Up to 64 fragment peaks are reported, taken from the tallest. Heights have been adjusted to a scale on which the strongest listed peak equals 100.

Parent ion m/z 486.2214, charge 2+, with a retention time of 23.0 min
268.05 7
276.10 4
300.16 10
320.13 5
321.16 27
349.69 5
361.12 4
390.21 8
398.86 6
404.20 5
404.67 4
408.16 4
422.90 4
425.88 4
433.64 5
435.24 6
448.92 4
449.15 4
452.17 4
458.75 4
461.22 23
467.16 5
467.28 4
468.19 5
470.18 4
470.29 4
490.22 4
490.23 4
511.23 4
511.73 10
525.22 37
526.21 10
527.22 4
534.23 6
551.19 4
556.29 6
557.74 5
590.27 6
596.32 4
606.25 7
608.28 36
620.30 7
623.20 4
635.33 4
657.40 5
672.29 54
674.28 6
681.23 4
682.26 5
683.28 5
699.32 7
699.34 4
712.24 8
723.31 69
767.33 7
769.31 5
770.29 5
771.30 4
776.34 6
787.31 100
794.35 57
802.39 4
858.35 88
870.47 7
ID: IADFGM[+15.9949]C[+71.0371]K
Assignment confidence: 50%
Alternative assignments: LADFGM[+15.9949]C[+71.0371]K [50%]
Neutral mass: 970.428 Da
Peak identities, taking the likeliest candidate: b3 (300.16), y2 (321.16), y4-CH4SO (461.22), internal DFGM[+15.9949] (467.16), y3 (468.19), y4 (525.22), y5-CH4SO (608.28), y5 (672.29), y6-CH4SO (723.31), y6-H2O (769.31), y6-NH3 (770.29), y6 (787.31), y7-CH4SO (794.35), y7 (858.35)

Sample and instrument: The sample material stems from Homo sapiens. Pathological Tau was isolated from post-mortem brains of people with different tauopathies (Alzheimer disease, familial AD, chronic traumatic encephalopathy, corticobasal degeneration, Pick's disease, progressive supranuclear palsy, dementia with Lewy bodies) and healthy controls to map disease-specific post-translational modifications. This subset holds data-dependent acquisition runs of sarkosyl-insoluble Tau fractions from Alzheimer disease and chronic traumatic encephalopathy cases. Conditions of this sample: material: cerebral cortex; clinical group: chronic traumatic encephalopathy; extract: sarkosyl-insoluble fraction. For digestion, trypsin was used. These spectra were measured on timsTOF Pro.